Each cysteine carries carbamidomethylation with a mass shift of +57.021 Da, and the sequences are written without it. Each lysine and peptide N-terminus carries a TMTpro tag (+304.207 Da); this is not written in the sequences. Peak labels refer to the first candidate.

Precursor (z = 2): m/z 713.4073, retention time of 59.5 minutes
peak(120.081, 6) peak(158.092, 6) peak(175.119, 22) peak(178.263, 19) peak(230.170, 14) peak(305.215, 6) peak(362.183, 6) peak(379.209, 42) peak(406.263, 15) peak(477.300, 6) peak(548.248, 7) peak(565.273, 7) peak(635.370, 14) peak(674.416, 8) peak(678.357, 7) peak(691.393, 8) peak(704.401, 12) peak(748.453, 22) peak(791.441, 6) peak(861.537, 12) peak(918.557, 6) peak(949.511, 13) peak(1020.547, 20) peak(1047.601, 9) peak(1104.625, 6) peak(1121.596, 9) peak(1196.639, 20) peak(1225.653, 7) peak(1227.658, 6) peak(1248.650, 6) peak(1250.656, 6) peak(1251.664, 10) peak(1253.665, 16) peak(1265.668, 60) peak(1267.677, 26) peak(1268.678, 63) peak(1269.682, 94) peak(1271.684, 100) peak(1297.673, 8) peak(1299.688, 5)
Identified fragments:
y1	175.119
y3	379.209
y5	565.273
y6	678.357
y7	791.441
y9	949.511
y10	1020.547
b1	406.263
b2	477.300
b4	635.370
b5	748.453
b6	861.537
b7	918.557
b8	1047.601
b9	1104.625
y1-NH3	158.092
y3-NH3	362.183
y5-NH3	548.248
precursor-H2O^2	704.401
imm(F)	120.081
tag ion	305.215
Peptide candidates: {"TAGTLLGEGFR": "very strong"}
Matched intensity: 34%
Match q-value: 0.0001
Source protein: ATPase family AAA domain-containing protein 3A (Atad3a, Q925I1)
Order taken from the database: G3-T4

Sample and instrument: The origin of the sample is Mus musculus. The digest was prepared with trypsin. Fragmentation by HCD; spectra measured on Orbitrap Fusion Lumos.